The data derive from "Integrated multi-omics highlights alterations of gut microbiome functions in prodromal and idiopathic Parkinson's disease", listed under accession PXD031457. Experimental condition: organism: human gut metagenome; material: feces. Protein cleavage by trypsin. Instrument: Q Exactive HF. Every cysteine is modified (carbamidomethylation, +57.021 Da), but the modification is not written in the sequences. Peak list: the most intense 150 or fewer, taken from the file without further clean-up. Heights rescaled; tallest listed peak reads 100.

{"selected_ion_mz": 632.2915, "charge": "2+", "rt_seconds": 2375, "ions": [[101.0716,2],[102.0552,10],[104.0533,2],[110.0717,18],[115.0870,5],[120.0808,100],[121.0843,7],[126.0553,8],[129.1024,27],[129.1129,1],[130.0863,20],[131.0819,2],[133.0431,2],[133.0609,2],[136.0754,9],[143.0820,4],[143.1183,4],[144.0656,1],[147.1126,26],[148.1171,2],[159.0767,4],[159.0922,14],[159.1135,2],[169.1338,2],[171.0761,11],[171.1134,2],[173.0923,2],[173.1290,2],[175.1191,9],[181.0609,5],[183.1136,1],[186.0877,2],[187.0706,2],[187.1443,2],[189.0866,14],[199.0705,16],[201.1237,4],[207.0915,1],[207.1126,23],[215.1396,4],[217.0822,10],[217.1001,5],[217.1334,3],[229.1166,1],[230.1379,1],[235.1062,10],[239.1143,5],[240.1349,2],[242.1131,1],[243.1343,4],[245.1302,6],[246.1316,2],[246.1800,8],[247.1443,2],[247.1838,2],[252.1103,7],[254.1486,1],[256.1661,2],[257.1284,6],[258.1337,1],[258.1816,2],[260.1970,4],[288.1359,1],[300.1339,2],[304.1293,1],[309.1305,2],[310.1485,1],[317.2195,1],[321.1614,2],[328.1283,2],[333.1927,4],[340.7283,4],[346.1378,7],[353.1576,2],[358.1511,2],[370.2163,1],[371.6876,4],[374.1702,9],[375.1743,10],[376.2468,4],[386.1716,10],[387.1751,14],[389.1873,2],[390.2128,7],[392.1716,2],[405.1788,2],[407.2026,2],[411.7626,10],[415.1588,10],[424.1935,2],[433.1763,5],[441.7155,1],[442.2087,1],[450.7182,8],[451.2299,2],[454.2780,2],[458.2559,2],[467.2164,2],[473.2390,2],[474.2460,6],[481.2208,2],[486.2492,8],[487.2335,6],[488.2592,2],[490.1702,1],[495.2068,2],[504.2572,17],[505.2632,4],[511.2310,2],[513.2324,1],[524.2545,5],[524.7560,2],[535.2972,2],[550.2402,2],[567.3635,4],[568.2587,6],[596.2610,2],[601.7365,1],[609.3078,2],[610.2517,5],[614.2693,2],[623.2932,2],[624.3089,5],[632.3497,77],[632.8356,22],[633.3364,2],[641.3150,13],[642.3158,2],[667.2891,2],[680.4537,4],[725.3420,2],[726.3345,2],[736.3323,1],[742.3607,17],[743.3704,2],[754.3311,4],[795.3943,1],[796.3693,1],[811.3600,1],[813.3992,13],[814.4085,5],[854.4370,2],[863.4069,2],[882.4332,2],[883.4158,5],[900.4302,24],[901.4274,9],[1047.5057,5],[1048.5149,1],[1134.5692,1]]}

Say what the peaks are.
102.0552 -> a1 | 110.0717 -> imm H | 120.0808 -> imm F | 121.0843 -> imm F M+1 | 129.1024 -> y1-H2O | 130.0863 -> y1-NH3 | 131.0819 -> SA-CO internal | 147.1126 -> y1 | 148.1171 -> y1 M+1 | 159.0767 -> SA internal | 159.0922 -> imm W | 173.0923 -> AT internal | 189.0866 -> a2 | 199.0705 -> b2-H2O | 207.1126 -> SF-CO internal | 217.0822 -> b2 | 235.1062 -> SF internal | 239.1143 -> TH internal | 252.1103 -> HN internal | 309.1305 -> HNG internal | 310.1485 -> ATH internal | 321.1614 -> y5^2+ | 333.1927 -> y2 | 346.1378 -> b3-H2O | 353.1576 -> THN internal | 358.1511 -> NGW internal | 371.6876 -> y6^2+ | 390.2128 -> y3 | 407.2026 -> y7^2+ | 424.1935 -> ATHN internal | 433.1763 -> b4-H2O | 441.7155 -> y8-H2O^2+ | 442.2087 -> y8-NH3^2+ | 450.7182 -> y8^2+ | 486.2492 -> y4-H2O | 487.2335 -> y4-NH3 | 495.2068 -> HNGW internal | 504.2572 -> y4 | 505.2632 -> y4 M+1 | 524.2545 -> y9^2+ | 524.7560 -> y9^2+ M+1 | 550.2402 -> b10-H2O^2+ | 623.2932 -> prec-H2O^2+ | 641.3150 -> y5 | 642.3158 -> y5 M+1 | 725.3420 -> y6-NH3 | 742.3607 -> y6 | 743.3704 -> y6 M+1 | 795.3943 -> y7-H2O | 796.3693 -> y7-NH3 | 813.3992 -> y7 | 814.4085 -> y7 M+1 | 882.4332 -> y8-H2O | 883.4158 -> y8-NH3 | 900.4302 -> y8 | 901.4274 -> y8 M+1 | 1047.5057 -> y9 | 1048.5149 -> y9 M+1

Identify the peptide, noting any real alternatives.
ESFSATHNGWK
Reliability: 99%

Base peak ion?
Assignment for m/z 120.0808: imm F, i.e. the immonium ion of phenylalanine.

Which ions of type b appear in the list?
b2.